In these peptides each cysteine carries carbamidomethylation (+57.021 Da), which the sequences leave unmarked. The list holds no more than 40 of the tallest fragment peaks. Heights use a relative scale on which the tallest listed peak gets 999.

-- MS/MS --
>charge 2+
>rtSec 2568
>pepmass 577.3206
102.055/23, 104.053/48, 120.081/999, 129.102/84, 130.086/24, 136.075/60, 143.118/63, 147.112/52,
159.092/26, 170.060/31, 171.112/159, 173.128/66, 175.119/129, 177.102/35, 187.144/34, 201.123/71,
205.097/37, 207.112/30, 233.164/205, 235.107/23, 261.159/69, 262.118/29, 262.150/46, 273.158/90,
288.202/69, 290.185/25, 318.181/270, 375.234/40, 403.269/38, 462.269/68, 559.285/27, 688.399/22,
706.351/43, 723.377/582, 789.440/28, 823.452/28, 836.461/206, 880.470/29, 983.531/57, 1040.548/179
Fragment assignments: 175.119 y_1, 262.150 y_2, 375.234 y_3, 462.269 y_4, 723.377 y_6, 836.461 y_7, 983.531 y_8, 1040.548 y_9, 171.112 b_2, 318.181 b_3, 559.285 y_5-NH3, 706.351 y_6-NH3, 143.118 a_2, 290.185 a_3, 173.128 int. SI-CO, 177.102 int. GF-CO, 201.123 int. SI, 205.097 int. GF, 233.164 int. FI-CO, 261.159 int. FI, 262.118 int. FN, 120.081 imm. F
Putative peptide: IGFIFNSISR
P(correct): 99%
Modified residues: none; Precursor error: -2.2 ppm

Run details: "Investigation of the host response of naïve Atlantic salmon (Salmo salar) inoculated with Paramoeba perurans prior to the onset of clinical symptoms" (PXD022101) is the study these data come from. Material from Salmo salar was analysed. The sample: material: blood serum. Proteolytic enzyme: trypsin. Measured on Q Exactive (HCD).